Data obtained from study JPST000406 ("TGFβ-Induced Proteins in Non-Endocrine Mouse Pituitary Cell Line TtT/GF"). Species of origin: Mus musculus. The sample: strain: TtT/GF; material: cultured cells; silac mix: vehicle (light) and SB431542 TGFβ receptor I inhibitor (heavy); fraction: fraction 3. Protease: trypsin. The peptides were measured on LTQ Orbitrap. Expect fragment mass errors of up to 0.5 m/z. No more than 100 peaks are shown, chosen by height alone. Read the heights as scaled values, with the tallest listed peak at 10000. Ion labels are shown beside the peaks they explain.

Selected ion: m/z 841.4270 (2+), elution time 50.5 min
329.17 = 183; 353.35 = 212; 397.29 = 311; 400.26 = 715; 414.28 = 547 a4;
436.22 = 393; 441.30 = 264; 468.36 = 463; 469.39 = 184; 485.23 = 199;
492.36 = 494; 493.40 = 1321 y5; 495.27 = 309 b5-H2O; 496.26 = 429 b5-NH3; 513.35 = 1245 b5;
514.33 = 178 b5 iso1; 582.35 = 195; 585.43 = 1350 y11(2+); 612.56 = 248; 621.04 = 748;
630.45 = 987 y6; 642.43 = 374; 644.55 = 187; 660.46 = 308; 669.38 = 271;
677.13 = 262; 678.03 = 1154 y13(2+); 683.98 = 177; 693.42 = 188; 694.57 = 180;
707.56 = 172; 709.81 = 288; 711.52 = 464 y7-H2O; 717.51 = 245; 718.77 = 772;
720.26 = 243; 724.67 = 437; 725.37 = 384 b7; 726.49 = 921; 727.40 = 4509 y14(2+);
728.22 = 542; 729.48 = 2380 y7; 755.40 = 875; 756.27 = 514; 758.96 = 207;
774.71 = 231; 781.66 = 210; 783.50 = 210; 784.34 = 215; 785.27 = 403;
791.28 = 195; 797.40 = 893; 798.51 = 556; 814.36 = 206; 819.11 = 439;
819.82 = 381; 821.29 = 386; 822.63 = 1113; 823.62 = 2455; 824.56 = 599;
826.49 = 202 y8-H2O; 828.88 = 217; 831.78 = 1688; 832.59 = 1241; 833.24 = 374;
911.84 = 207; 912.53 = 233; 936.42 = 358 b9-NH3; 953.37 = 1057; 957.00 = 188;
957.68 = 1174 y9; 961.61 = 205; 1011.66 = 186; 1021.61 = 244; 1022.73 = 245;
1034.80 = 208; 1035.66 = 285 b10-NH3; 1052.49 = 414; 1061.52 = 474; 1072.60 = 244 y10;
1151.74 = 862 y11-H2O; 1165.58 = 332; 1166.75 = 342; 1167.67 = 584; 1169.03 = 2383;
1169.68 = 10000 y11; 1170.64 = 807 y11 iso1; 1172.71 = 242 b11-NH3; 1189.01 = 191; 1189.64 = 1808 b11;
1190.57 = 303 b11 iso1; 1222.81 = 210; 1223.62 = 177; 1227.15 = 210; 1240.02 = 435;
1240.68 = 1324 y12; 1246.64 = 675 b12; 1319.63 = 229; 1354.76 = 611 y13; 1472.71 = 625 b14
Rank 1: LDVNAPDIDVHGPEGK(+6) (prob. 99%)
Mass error: -1.2 ppm; Bonds covered: 11 of 15; Source protein: AHNAK nucleoprotein (Ahnak, E9Q616); Neutral mass: 1680.839 Da